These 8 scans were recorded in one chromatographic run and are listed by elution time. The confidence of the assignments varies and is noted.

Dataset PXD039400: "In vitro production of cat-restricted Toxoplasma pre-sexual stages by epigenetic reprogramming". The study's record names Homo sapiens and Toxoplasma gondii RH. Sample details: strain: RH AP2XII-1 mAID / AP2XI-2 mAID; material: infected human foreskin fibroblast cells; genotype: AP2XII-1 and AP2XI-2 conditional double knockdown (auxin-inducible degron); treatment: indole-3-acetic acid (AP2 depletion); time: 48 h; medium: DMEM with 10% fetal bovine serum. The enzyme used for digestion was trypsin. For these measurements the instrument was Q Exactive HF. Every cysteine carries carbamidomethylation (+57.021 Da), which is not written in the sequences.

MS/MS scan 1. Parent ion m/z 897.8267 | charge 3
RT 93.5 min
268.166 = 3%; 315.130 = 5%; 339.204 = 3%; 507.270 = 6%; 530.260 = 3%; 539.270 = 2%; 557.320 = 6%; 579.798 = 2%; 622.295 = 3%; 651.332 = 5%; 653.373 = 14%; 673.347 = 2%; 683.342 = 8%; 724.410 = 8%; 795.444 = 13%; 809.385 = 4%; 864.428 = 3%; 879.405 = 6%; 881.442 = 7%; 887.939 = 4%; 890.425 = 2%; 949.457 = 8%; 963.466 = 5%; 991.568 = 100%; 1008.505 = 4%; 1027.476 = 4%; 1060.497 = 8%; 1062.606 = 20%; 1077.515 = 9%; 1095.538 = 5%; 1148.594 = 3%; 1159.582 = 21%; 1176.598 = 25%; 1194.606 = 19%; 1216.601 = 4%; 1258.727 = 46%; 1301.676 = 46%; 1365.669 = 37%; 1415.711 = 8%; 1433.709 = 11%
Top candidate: QVEVVHTNTSVPAAPVAPVAAPAAAAPR
Conf.: highly likely, 90%
Modified residues: none
Measured neutral mass: 2690.458 Da
Interpreted peaks:
268.166 = 3% <VPA internal>; 315.130 = 5% <none>; 339.204 = 3% <VPAA internal>; 507.270 = 6% <none>; 530.260 = 3% <none>; 539.270 = 2% <b10-H2O++>; 557.320 = 6% <none>; 579.798 = 2% <none>; 622.295 = 3% <none>; 651.332 = 5% <none>; 653.373 = 14% <y7+>; 673.347 = 2% <b13-NH3++>; 683.342 = 8% <none>; 724.410 = 8% <y8+>; 795.444 = 13% <y9+>; 809.385 = 4% <none>; 864.428 = 3% <none>; 879.405 = 6% <none>; 881.442 = 7% <none>; 887.939 = 4% <none>; 890.425 = 2% <none>; 949.457 = 8% <none>; 963.466 = 5% <none>; 991.568 = 100% <y11+>; 1008.505 = 4% <b9+>; 1027.476 = 4% <none>; 1060.497 = 8% <none>; 1062.606 = 20% <y12+>; 1077.515 = 9% <none>; 1095.538 = 5% <b10+>; 1148.594 = 3% <none>; 1159.582 = 21% <none>; 1176.598 = 25% <b11-H2O+>; 1194.606 = 19% <b11+>; 1216.601 = 4% <none>; 1258.727 = 46% <y14+>; 1301.676 = 46% <none>; 1365.669 = 37% <none>; 1415.711 = 8% <none>; 1433.709 = 11% <none>

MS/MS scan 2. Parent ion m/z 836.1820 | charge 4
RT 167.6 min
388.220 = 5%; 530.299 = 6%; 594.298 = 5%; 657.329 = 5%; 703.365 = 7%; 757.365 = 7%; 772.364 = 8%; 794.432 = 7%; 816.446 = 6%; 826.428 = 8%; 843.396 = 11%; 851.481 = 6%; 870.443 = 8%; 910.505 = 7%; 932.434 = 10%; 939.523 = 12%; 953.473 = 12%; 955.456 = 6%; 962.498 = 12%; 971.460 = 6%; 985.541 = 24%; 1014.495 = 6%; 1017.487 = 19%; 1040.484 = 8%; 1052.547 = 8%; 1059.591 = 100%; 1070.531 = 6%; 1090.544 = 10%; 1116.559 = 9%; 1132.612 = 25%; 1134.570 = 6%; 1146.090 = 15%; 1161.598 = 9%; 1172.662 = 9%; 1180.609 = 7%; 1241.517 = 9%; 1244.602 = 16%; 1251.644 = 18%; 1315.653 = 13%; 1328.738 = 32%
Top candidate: IVHDKFGIVEGLM(ox)TTVHAM(ox)TANQLTVDGPSK
Conf.: about even, 60%
Measured neutral mass: 3340.699 Da
Interpreted peaks:
388.220 = 5% <y4+>; 530.299 = 6% <none>; 594.298 = 5% <none>; 657.329 = 5% <none>; 703.365 = 7% <y7+>; 757.365 = 7% <none>; 772.364 = 8% <none>; 794.432 = 7% <none>; 816.446 = 6% <y8+>; 826.428 = 8% <none>; 843.396 = 11% <none>; 851.481 = 6% <none>; 870.443 = 8% <none>; 910.505 = 7% <none>; 932.434 = 10% <none>; 939.523 = 12% <none>; 953.473 = 12% <none>; 955.456 = 6% <none>; 962.498 = 12% <none>; 971.460 = 6% <none>; 985.541 = 24% <none>; 1014.495 = 6% <none>; 1017.487 = 19% <y19++>; 1040.484 = 8% <none>; 1052.547 = 8% <none>; 1059.591 = 100% <none>; 1070.531 = 6% <none>; 1090.544 = 10% <none>; 1116.559 = 9% <none>; 1132.612 = 25% <none>; 1134.570 = 6% <none>; 1146.090 = 15% <none>; 1161.598 = 9% <none>; 1172.662 = 9% <none>; 1180.609 = 7% <none>; 1241.517 = 9% <none>; 1244.602 = 16% <none>; 1251.644 = 18% <none>; 1315.653 = 13% <none>; 1328.738 = 32% <none>

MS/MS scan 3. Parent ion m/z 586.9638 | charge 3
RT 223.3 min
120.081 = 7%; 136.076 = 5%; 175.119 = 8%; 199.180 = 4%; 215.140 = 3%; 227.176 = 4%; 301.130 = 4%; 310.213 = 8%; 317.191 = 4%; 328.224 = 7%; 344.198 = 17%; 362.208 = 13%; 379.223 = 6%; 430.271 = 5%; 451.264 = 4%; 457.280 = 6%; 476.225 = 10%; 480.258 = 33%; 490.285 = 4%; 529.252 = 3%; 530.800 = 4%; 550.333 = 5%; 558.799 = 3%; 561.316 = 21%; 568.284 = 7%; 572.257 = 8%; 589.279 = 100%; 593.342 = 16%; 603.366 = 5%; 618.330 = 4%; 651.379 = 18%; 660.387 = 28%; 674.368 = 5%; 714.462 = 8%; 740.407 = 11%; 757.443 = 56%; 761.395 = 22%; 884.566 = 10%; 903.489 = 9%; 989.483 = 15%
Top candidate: EIELAEGEMPGLMALR
Conf.: highly likely, 90%
Modified residues: none
Measured neutral mass: 1757.870 Da
Interpreted peaks:
120.081 = 7% <none>; 136.076 = 5% <none>; 175.119 = 8% <y1+>; 199.180 = 4% <none>; 215.140 = 3% <a2+>; 227.176 = 4% <none>; 301.130 = 4% <none>; 310.213 = 8% <none>; 317.191 = 4% <none>; 328.224 = 7% <none>; 344.198 = 17% <none>; 362.208 = 13% <none>; 379.223 = 6% <y7++>; 430.271 = 5% <none>; 451.264 = 4% <none>; 457.280 = 6% <none>; 476.225 = 10% <none>; 480.258 = 33% <none>; 490.285 = 4% <y4+>; 529.252 = 3% <none>; 530.800 = 4% <none>; 550.333 = 5% <none>; 558.799 = 3% <none>; 561.316 = 21% <none>; 568.284 = 7% <none>; 572.257 = 8% <none>; 589.279 = 100% <none>; 593.342 = 16% <none>; 603.366 = 5% <y5+>; 618.330 = 4% <none>; 651.379 = 18% <none>; 660.387 = 28% <y6+>; 674.368 = 5% <none>; 714.462 = 8% <none>; 740.407 = 11% <y7-NH3+>; 757.443 = 56% <y7+>; 761.395 = 22% <none>; 884.566 = 10% <none>; 903.489 = 9% <none>; 989.483 = 15% <none>

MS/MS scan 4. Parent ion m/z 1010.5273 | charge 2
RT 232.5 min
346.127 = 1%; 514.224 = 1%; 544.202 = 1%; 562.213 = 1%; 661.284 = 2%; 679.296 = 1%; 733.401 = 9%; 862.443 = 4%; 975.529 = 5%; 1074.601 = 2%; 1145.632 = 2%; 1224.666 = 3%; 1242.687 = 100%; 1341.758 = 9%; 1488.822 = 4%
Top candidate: VSEESFVPAVIEPSFGIGR
Conf.: highly likely, 90%
Modified residues: none
Measured neutral mass: 2019.040 Da
Interpreted peaks:
346.127 = 1% <SEE internal>; 514.224 = 1% <none>; 544.202 = 1% <none>; 562.213 = 1% <none>; 661.284 = 2% <b6-H2O+>; 679.296 = 1% <b6+>; 733.401 = 9% <y7+>; 862.443 = 4% <y8+>; 975.529 = 5% <y9+>; 1074.601 = 2% <y10+>; 1145.632 = 2% <y11+>; 1224.666 = 3% <y12-H2O+>; 1242.687 = 100% <y12+>; 1341.758 = 9% <y13+>; 1488.822 = 4% <y14+>

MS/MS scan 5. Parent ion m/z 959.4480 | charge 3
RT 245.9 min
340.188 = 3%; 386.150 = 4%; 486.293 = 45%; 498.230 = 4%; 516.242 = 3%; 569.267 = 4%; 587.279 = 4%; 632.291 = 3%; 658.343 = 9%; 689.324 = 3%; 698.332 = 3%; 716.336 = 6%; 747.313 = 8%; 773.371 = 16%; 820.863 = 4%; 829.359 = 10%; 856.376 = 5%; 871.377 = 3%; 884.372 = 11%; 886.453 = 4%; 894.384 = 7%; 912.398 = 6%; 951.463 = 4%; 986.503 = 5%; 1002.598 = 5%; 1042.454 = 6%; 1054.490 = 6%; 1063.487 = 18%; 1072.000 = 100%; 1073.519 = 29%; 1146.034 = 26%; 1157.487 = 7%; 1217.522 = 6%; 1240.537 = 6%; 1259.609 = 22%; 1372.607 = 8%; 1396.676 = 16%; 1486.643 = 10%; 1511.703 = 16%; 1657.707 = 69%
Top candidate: AATSGQAFPQCVFDHWSTLNGDPLEK
Conf.: highly likely, 90%
Modified residues: only the fixed ones
Measured neutral mass: 2875.322 Da
Interpreted peaks:
340.188 = 3% <PLE internal>; 386.150 = 4% <PQC internal>; 486.293 = 45% <y4+>; 498.230 = 4% <b6-H2O+>; 516.242 = 3% <b6+>; 569.267 = 4% <b7-H2O+>; 587.279 = 4% <b7+>; 632.291 = 3% <PQCVF internal>; 658.343 = 9% <y6+>; 689.324 = 3% <none>; 698.332 = 3% <none>; 716.336 = 6% <b8-H2O+>; 747.313 = 8% <PQCVFD internal>; 773.371 = 16% <none>; 820.863 = 4% <none>; 829.359 = 10% <none>; 856.376 = 5% <none>; 871.377 = 3% <none>; 884.372 = 11% <none>; 886.453 = 4% <none>; 894.384 = 7% <none>; 912.398 = 6% <none>; 951.463 = 4% <none>; 986.503 = 5% <y9+>; 1002.598 = 5% <none>; 1042.454 = 6% <none>; 1054.490 = 6% <none>; 1063.487 = 18% <y18-NH3++>; 1072.000 = 100% <y18++>; 1073.519 = 29% <none>; 1146.034 = 26% <none>; 1157.487 = 7% <none>; 1217.522 = 6% <none>; 1240.537 = 6% <none>; 1259.609 = 22% <y11+>; 1372.607 = 8% <none>; 1396.676 = 16% <y12+>; 1486.643 = 10% <none>; 1511.703 = 16% <y13+>; 1657.707 = 69% <none>

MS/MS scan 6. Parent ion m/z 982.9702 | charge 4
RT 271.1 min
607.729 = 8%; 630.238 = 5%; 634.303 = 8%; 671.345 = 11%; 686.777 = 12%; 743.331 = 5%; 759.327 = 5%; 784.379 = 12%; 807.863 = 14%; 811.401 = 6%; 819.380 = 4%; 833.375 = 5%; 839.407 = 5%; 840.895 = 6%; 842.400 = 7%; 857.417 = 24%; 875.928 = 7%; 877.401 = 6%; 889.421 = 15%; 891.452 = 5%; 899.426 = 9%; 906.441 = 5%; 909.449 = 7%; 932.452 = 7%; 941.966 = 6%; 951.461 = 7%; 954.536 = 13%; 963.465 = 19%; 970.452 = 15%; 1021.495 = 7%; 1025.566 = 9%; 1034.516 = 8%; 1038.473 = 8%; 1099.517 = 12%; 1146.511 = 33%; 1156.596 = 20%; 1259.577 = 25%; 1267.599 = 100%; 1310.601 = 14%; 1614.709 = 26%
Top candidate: NIVHGSDSVESANKEISLWFTPEEICEWTSAQHK
Conf.: highly likely, 90%
Modified residues: only the fixed ones
Measured neutral mass: 3927.852 Da
Interpreted peaks:
607.729 = 8% <none>; 630.238 = 5% <none>; 634.303 = 8% <none>; 671.345 = 11% <y6+>; 686.777 = 12% <none>; 743.331 = 5% <none>; 759.327 = 5% <y12++>; 784.379 = 12% <b15++>; 807.863 = 14% <y13++>; 811.401 = 6% <none>; 819.380 = 4% <none>; 833.375 = 5% <none>; 839.407 = 5% <y7-H2O+>; 840.895 = 6% <none>; 842.400 = 7% <none>; 857.417 = 24% <y7+>; 875.928 = 7% <b17-NH3++>; 877.401 = 6% <none>; 889.421 = 15% <none>; 891.452 = 5% <none>; 899.426 = 9% <none>; 906.441 = 5% <none>; 909.449 = 7% <b9+>; 932.452 = 7% <b18-NH3++>; 941.966 = 6% <none>; 951.461 = 7% <none>; 954.536 = 13% <none>; 963.465 = 19% <none>; 970.452 = 15% <none>; 1021.495 = 7% <none>; 1025.566 = 9% <none>; 1034.516 = 8% <none>; 1038.473 = 8% <b10+>; 1099.517 = 12% <none>; 1146.511 = 33% <y9+>; 1156.596 = 20% <none>; 1259.577 = 25% <y10+>; 1267.599 = 100% <none>; 1310.601 = 14% <b13+>; 1614.709 = 26% <y13+>

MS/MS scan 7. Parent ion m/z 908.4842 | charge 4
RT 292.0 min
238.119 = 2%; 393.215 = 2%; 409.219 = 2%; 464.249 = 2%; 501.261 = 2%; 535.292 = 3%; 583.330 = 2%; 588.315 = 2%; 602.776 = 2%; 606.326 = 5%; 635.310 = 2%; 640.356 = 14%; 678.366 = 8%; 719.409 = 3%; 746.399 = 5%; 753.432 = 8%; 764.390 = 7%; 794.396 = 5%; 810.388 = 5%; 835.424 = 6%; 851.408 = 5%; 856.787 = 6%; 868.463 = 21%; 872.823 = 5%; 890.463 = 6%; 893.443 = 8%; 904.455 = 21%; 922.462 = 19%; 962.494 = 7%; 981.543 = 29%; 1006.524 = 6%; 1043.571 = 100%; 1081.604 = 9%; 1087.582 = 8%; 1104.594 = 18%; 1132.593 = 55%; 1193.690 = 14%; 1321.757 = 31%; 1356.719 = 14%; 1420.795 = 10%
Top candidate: PPPTAAAASASPLPASASPPIGGEDVGALVIDIGAHTVR
Conf.: highly likely, 90%
Modified residues: none
Measured neutral mass: 3629.908 Da
Interpreted peaks:
238.119 = 2% <none>; 393.215 = 2% <b4+>; 409.219 = 2% <AHTV internal>; 464.249 = 2% <b5+>; 501.261 = 2% <none>; 535.292 = 3% <b6+>; 583.330 = 2% <y5+>; 588.315 = 2% <b7-H2O+>; 602.776 = 2% <none>; 606.326 = 5% <b7+>; 635.310 = 2% <none>; 640.356 = 14% <y6+>; 678.366 = 8% <none>; 719.409 = 3% <none>; 746.399 = 5% <none>; 753.432 = 8% <y7+>; 764.390 = 7% <b9+>; 794.396 = 5% <none>; 810.388 = 5% <none>; 835.424 = 6% <b10+>; 851.408 = 5% <none>; 856.787 = 6% <none>; 868.463 = 21% <y8+>; 872.823 = 5% <none>; 890.463 = 6% <none>; 893.443 = 8% <none>; 904.455 = 21% <b11-H2O+>; 922.462 = 19% <b11+>; 962.494 = 7% <none>; 981.543 = 29% <y9+>; 1006.524 = 6% <none>; 1043.571 = 100% <y21++>; 1081.604 = 9% <none>; 1087.582 = 8% <none>; 1104.594 = 18% <none>; 1132.593 = 55% <b13+>; 1193.690 = 14% <y11+>; 1321.757 = 31% <y13+>; 1356.719 = 14% <none>; 1420.795 = 10% <none>

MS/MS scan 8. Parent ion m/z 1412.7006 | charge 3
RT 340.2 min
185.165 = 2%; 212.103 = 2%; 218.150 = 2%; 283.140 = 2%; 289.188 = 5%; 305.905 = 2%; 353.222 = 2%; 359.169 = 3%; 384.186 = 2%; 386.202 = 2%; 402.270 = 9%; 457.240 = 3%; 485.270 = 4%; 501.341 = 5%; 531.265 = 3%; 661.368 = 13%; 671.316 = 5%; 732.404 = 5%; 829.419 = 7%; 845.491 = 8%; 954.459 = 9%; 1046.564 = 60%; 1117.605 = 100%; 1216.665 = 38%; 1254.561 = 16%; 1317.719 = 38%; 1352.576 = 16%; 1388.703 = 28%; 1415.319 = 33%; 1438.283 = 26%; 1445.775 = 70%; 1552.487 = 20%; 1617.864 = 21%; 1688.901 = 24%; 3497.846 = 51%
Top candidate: VISANADAYYNHLGLNEYYFQTATAQTVASNLACVIAAK
Conf.: highly likely, 90%
Modified residues: only the fixed ones
Measured neutral mass: 4235.080 Da
Interpreted peaks:
185.165 = 2% <a2+>; 212.103 = 2% <none>; 218.150 = 2% <y2+>; 283.140 = 2% <none>; 289.188 = 5% <y3+>; 305.905 = 2% <none>; 353.222 = 2% <b4-H2O+>; 359.169 = 3% <none>; 384.186 = 2% <none>; 386.202 = 2% <ISAN internal>; 402.270 = 9% <y4+>; 457.240 = 3% <none>; 485.270 = 4% <b5+>; 501.341 = 5% <y5+>; 531.265 = 3% <none>; 661.368 = 13% <y6+>; 671.316 = 5% <none>; 732.404 = 5% <y7+>; 829.419 = 7% <none>; 845.491 = 8% <y8+>; 954.459 = 9% <none>; 1046.564 = 60% <y10+>; 1117.605 = 100% <y11+>; 1216.665 = 38% <y12+>; 1254.561 = 16% <none>; 1317.719 = 38% <y13+>; 1352.576 = 16% <none>; 1388.703 = 28% <none>; 1415.319 = 33% <none>; 1438.283 = 26% <none>; 1445.775 = 70% <y14+>; 1552.487 = 20% <none>; 1617.864 = 21% <y16+>; 1688.901 = 24% <y17+>; 3497.846 = 51% <none>